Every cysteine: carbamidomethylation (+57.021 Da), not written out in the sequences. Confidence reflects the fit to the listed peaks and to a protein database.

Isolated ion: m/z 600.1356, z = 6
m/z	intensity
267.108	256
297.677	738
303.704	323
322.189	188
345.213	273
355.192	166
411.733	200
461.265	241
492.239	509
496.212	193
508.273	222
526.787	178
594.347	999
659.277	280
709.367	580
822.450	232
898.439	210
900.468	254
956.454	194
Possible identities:
1) ALHDNFSIKEGLMTTIHAYTGDQMVLDGPHRK (prob. 60%)
Precursor neutral mass: 3594.770 Da
Fragment annotation: 297.677 -> y5^2, 322.189 -> b3, 355.192 -> y6^2, 411.733 -> y7^2, 461.265 -> y8^2, 526.787 -> y9^2, 594.347 -> y5, 709.367 -> y6, 822.450 -> y7, 898.439 -> b8

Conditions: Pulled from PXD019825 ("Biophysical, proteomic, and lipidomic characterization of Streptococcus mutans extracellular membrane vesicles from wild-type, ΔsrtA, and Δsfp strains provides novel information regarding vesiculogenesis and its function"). In terms of species, the sample is from Streptococcus mutans serotype C. Experimental condition: material: cytoplasmic membrane; medium: Terleckyj defined medium; genotype: srtA deletion. The peptides result from digestion with trypsin. Measurements were performed with Q Exactive HF as the instrument.